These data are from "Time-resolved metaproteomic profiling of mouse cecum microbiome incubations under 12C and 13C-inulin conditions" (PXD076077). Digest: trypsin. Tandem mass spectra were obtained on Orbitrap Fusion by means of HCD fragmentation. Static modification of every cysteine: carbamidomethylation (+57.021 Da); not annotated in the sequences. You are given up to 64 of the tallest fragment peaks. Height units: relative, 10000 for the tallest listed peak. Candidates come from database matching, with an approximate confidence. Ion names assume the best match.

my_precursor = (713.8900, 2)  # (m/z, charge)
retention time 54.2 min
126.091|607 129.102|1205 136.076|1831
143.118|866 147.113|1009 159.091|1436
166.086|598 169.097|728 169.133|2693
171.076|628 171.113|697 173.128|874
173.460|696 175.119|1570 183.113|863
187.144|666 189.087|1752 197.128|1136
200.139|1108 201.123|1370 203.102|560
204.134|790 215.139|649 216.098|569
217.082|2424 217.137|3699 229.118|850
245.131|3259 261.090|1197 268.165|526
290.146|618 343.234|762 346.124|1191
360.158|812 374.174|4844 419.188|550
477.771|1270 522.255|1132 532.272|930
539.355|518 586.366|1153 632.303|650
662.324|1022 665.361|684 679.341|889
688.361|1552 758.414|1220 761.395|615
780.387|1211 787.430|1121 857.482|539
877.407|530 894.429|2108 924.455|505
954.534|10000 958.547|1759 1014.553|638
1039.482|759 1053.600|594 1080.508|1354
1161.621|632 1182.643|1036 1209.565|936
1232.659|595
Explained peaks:
| m/z | ion |
|---|---|
| 175.119 | y1 +R |
| 586.366 | y5 |
| 758.414 | y7 +GD |
| 857.482 | y8 +V |
| 954.534 | y9 +P |
| 477.771 | y9 2+ |
| 1053.600 | y10 +V |
| 1182.643 | y11 +E |
| 245.131 | b2 +IM |
| 374.174 | b3 +E |
| 217.137 | a2 |
| 360.158 | int(MEV) |
Sequence: IMEVPVGDQLIGR - 99%
Calculated mass: 1425.7650 Da | Mass error: +0.3 ppm | Matched intensity: 37% | Backbone bonds with an ion: 7 of 12 | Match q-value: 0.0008 | Residues whose order the peaks leave open: I1-M2, G7-D8, Q9-G12